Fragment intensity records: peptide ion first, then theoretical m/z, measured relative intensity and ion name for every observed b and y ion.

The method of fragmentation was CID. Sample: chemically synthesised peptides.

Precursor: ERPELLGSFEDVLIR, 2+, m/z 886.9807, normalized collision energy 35
x=286.1510 y=8 b2
x=383.2037 y=2 b3
x=401.2871 y=2 y3
x=500.3555 y=80 y4
x=512.2463 y=10 b4
x=615.3824 y=18 y5
x=625.3304 y=5 b5
x=631.3611 y=5 y11²⁺
x=637.3066 y=2 b11²⁺
x=686.8408 y=2 b12²⁺
x=738.4145 y=8 b6
x=744.4250 y=10 y6
x=795.4359 y=5 b7
x=799.9249 y=5 b14²⁺
x=822.4594 y=100 y14²⁺
x=978.5255 y=8 y8
x=1029.5364 y=2 b9
x=1035.5470 y=25 y9
x=1148.6310 y=15 y10
x=1158.5790 y=12 b10
x=1261.7151 y=20 y11
x=1273.6060 y=75 b11
x=1372.6743 y=5 b12
x=1485.7584 y=5 b13
x=1487.8104 y=43 y13
x=1598.8424 y=10 b14

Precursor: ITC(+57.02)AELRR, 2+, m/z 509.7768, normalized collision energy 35
x=175.1190 y=63 y1
x=215.1390 y=18 b2
x=287.1770 y=2 y4²⁺
x=322.6956 y=6 y5²⁺
x=331.2201 y=8 y2
x=375.1697 y=8 b3
x=402.7109 y=63 y6²⁺
x=422.7209 y=4 b7²⁺
x=444.3041 y=100 y3
x=446.2068 y=18 b4
x=453.2347 y=78 y7²⁺
x=573.3467 y=8 y4
x=575.2494 y=12 b5
x=644.3839 y=16 y5
x=688.3334 y=6 b6
x=804.4145 y=16 y6
x=844.4346 y=94 b7
x=905.4622 y=2 y7

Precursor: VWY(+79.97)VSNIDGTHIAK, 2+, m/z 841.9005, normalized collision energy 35
x=286.1550 y=11 b2
x=331.2340 y=4 y3
x=371.1981 y=1 y7²⁺
x=427.7402 y=2 y8²⁺
x=468.2929 y=12 y4
x=528.2776 y=6 y10²⁺
x=529.1847 y=100 b3
x=569.3406 y=6 y5
x=577.8118 y=3 y11²⁺
x=626.3621 y=61 y6
x=628.2531 y=46 b4
x=676.7872 y=9 b11²⁺
x=699.3267 y=47 y12²⁺
x=715.2851 y=15 b5
x=733.3292 y=6 b12²⁺
x=741.3890 y=91 y7
x=768.8478 y=27 b13²⁺
x=792.3663 y=15 y13²⁺
x=829.3280 y=20 b6
x=854.4730 y=31 y8
x=942.4121 y=55 b7
x=968.5160 y=35 y9
x=1055.5480 y=95 y10
x=1057.4391 y=35 b8
x=1114.4604 y=3 b9
x=1154.6165 y=63 y11
x=1215.5082 y=3 b10
x=1352.5671 y=6 b11
x=1397.6461 y=33 y12
x=1465.6511 y=18 b12
x=1536.6882 y=9 b13